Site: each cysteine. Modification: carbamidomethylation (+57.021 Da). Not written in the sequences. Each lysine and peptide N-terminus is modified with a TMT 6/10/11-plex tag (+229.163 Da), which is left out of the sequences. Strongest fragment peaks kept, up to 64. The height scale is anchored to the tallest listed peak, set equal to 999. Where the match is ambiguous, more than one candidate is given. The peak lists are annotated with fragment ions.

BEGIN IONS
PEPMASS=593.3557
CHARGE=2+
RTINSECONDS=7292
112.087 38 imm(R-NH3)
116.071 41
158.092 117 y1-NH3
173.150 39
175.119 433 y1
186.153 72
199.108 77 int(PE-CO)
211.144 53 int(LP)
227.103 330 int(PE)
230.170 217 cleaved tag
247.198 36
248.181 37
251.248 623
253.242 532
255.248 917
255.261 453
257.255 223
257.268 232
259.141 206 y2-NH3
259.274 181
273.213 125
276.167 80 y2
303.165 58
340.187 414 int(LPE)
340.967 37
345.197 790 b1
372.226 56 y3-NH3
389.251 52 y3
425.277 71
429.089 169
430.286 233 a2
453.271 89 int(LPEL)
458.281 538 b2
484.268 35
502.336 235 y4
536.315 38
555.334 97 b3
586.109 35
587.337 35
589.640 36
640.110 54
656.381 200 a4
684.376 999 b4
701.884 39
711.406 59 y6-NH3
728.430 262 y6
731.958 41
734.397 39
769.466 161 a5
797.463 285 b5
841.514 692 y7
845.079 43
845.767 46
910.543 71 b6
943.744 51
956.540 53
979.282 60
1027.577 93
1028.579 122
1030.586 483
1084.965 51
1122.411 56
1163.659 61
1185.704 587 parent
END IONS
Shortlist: {"DLPELLTR": 0.99}
Calculated mass: 1184.6968 Da | Error: +0.1 ppm | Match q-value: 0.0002 | From protein: Programmed cell death 6-interacting protein (A0A3Q2CKJ8) | Protein positions: 438-445 | Organism: Cyprinodon variegatus | Observed mass: 1184.697 Da | Order not fixed by the main ion series: none

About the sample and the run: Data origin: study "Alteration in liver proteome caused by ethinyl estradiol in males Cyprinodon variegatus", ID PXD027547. The sample derives from Cyprinodon variegatus. The proteins were cleaved with trypsin. The mass spectrometer used for acquisition was LTQ Orbitrap Elite.